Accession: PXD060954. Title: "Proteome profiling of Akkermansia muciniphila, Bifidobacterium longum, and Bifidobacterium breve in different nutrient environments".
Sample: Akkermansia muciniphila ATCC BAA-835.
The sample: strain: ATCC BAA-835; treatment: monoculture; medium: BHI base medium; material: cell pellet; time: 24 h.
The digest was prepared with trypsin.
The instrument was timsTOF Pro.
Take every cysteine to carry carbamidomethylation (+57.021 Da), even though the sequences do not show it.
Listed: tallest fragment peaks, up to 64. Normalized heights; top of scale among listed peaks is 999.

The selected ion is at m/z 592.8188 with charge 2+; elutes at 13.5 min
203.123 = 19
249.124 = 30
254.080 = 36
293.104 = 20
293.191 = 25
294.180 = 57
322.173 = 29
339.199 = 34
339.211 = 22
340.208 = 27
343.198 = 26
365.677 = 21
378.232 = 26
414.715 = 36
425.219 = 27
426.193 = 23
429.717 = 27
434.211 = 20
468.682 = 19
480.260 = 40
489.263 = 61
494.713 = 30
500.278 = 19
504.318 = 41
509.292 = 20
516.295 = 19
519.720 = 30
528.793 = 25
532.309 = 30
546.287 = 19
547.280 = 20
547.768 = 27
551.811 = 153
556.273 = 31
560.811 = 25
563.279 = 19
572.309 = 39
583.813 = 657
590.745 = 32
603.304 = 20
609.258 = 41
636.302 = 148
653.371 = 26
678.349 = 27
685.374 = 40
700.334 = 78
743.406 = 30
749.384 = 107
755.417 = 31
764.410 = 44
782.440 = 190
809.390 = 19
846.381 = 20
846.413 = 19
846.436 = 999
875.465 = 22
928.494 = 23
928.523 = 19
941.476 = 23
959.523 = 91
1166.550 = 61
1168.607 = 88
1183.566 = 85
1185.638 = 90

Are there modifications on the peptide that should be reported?
Yes, the peptide carries oxidation on M6.

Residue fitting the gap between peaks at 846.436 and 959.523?
With a residue mass of 113.084, leucine or isoleucine (L/I) matches the gap of 113.087.

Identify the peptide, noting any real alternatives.
QPIPLM(ox)ENVK
Chance of being right: 0.99
Also possible: none found

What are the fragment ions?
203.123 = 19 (unknown)
249.124 = 30 (unknown)
254.080 = 36 (unknown)
293.104 = 20 (unknown)
293.191 = 25 (unknown)
294.180 = 57 (unknown)
322.173 = 29 (b3-NH3)
339.199 = 34 (b3)
339.211 = 22 (unknown)
340.208 = 27 (unknown)
343.198 = 26 (y3-NH3)
365.677 = 21 (unknown)
378.232 = 26 (unknown)
414.715 = 36 (y7-H2O++)
425.219 = 27 (unknown)
426.193 = 23 (unknown)
429.717 = 27 (unknown)
434.211 = 20 (unknown)
468.682 = 19 (unknown)
480.260 = 40 (y8++)
489.263 = 61 (y4)
494.713 = 30 (unknown)
500.278 = 19 (unknown)
504.318 = 41 (unknown)
509.292 = 20 (unknown)
516.295 = 19 (unknown)
519.720 = 30 (unknown)
528.793 = 25 (y9++)
532.309 = 30 (b5-NH3)
546.287 = 19 (unknown)
547.280 = 20 (unknown)
547.768 = 27 (unknown)
551.811 = 153 (unknown)
556.273 = 31 (unknown)
560.811 = 25 (unknown)
563.279 = 19 (unknown)
572.309 = 39 (unknown)
583.813 = 657 (p-H2O++)
590.745 = 32 (unknown)
603.304 = 20 (unknown)
609.258 = 41 (unknown)
636.302 = 148 (y5)
653.371 = 26 (unknown)
678.349 = 27 (unknown)
685.374 = 40 (unknown)
700.334 = 78 (PLM(ox)ENV internal)
743.406 = 30 (unknown)
749.384 = 107 (y6)
755.417 = 31 (unknown)
764.410 = 44 (unknown)
782.440 = 190 (y7-CH4SO)
809.390 = 19 (unknown)
846.381 = 20 (unknown)
846.413 = 19 (unknown)
846.436 = 999 (y7)
875.465 = 22 (b8-CH4SO)
928.494 = 23 (unknown)
928.523 = 19 (unknown)
941.476 = 23 (unknown)
959.523 = 91 (y8)
1166.550 = 61 (unknown)
1168.607 = 88 (unknown)
1183.566 = 85 (unknown)
1185.638 = 90 (unknown)

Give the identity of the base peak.
The peak at m/z 846.436 is y7: the last 7 residues (PLMENVK), charge 1+.

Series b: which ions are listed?
b3.